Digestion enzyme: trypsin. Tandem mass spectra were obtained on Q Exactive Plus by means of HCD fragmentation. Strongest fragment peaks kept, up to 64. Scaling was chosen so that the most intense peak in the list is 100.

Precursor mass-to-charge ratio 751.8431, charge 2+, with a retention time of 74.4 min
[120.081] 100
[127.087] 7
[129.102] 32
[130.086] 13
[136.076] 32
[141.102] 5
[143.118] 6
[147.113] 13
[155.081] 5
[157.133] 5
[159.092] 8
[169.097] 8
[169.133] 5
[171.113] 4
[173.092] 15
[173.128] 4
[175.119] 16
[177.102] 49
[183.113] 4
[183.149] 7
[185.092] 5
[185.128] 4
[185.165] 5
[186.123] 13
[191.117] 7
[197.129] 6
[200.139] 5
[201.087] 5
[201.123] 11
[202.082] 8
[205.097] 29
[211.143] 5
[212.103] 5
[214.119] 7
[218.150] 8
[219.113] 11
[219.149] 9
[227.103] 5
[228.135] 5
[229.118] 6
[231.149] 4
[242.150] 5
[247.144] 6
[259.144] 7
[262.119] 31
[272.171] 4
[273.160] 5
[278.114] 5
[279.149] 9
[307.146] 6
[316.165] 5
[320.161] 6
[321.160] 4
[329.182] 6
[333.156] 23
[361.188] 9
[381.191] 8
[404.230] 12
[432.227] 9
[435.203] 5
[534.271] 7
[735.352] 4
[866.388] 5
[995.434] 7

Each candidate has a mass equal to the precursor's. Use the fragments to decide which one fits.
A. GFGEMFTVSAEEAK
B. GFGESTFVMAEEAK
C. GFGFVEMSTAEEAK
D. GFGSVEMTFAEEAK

Answer: C (GFGFVEMSTAEEAK).

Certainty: confident
Annotation: 120.081 = Imm-F | 129.102 = y1-18 | 130.086 = y1-17 | 147.113 = y1 | 155.081 = internal TA-18 | 173.092 = internal TA | 177.102 = a2 | 200.139 = y2-18 | 201.087 = internal AE | 201.123 = y2-17 | 205.097 = b2 | 218.150 = y2 | 219.149 = internal FV-28 | 229.118 = internal VE | 247.144 = internal FV | 262.119 = b3 | 329.182 = y3-18 | 735.352 = y7 | 866.388 = y8 | 995.434 = y9